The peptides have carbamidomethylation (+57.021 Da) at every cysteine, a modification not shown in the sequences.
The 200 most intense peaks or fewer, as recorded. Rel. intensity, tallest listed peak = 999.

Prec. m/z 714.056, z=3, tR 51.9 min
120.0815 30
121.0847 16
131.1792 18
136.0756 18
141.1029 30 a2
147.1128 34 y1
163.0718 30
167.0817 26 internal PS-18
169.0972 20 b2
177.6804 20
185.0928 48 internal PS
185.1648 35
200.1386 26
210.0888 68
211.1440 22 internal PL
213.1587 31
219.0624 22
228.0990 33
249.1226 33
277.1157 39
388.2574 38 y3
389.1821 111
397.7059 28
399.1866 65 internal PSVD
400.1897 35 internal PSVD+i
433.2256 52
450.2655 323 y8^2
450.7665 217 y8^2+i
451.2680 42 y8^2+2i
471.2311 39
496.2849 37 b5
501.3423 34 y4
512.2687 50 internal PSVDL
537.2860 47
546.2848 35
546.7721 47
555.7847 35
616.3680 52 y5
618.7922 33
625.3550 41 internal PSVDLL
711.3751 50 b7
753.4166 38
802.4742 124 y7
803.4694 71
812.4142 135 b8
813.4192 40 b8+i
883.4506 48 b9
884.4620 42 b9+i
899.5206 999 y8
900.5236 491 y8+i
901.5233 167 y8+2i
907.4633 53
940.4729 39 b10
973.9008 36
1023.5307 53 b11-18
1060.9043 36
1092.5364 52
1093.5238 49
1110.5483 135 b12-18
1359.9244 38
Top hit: APLN(+0.98)VTNTAGTSLPSVDLLQK
Assignment confidence: 75%
Next best: APLNVTN(+0.98)TAGTSLPSVDLLQK (confidence 20%)
The fragments leave the site open.
From protein: mRNA-decapping enzyme 1A (DCP1A, Q9NPI6); Residues: 377-397; Taxon: Homo sapiens

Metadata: The sample originates from Homo sapiens. Digestion protease: trypsin. Ions fragmented via HCD.